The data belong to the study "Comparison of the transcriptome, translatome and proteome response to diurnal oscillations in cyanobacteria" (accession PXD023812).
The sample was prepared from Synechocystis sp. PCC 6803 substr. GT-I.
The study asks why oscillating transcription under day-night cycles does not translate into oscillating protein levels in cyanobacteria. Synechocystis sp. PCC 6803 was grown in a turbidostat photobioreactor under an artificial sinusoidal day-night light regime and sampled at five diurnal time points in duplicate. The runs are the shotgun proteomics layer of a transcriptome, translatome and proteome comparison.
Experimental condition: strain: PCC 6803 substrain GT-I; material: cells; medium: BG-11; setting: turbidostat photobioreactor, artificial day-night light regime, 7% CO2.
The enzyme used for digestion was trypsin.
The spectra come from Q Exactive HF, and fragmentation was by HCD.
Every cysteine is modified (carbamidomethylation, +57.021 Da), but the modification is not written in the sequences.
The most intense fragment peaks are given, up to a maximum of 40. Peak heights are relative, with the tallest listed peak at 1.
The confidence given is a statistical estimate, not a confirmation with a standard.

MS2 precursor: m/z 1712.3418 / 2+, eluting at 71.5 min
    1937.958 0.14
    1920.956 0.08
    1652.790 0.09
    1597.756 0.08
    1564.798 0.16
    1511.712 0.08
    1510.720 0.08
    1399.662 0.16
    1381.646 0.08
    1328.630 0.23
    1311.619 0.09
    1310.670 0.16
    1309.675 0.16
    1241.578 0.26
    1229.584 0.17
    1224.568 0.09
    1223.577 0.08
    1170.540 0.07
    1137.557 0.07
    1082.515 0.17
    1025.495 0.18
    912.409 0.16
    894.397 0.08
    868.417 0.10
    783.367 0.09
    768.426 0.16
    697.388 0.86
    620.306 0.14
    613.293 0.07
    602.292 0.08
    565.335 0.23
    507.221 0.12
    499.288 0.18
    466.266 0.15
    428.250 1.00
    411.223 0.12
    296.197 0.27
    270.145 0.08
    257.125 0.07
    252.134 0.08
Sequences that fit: {"SYQQLYELGFVASPFEGPTPTGTNAAPTAPVVN": "99%"}
Modified residues: none; Chemical formula: C156H231N37O50; Precursor mass error: +0.6 ppm; Bonds covered: 14 of 32; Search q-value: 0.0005; From protein: Slr1160 protein (slr1160, P74233); Protein positions: 172-204
Interpreted peaks:
    1937.958 0.14 = y20
    1920.956 0.08 = unassigned
    1652.790 0.09 = unassigned
    1597.756 0.08 = unassigned
    1564.798 0.16 = y17
    1511.712 0.08 = unassigned
    1510.720 0.08 = unassigned
    1399.662 0.16 = unassigned
    1381.646 0.08 = unassigned
    1328.630 0.23 = unassigned
    1311.619 0.09 = b11-NH3
    1310.670 0.16 = y14+i
    1309.675 0.16 = y14
    1241.578 0.26 = unassigned
    1229.584 0.17 = b10
    1224.568 0.09 = unassigned
    1223.577 0.08 = unassigned
    1170.540 0.07 = unassigned
    1137.557 0.07 = unassigned
    1082.515 0.17 = b9
    1025.495 0.18 = b8
    912.409 0.16 = b7
    894.397 0.08 = b7-H2O
    868.417 0.10 = unassigned
    783.367 0.09 = b6
    768.426 0.16 = y8
    697.388 0.86 = y7
    620.306 0.14 = b5
    613.293 0.07 = unassigned
    602.292 0.08 = b5-H2O
    565.335 0.23 = internal PTAPVV
    507.221 0.12 = b4
    499.288 0.18 = y5
    466.266 0.15 = internal PTAPV
    428.250 1.00 = y4
    411.223 0.12 = y4-NH3
    296.197 0.27 = internal PVV
    270.145 0.08 = internal APT
    257.125 0.07 = internal QQ
    252.134 0.08 = internal APT-H2O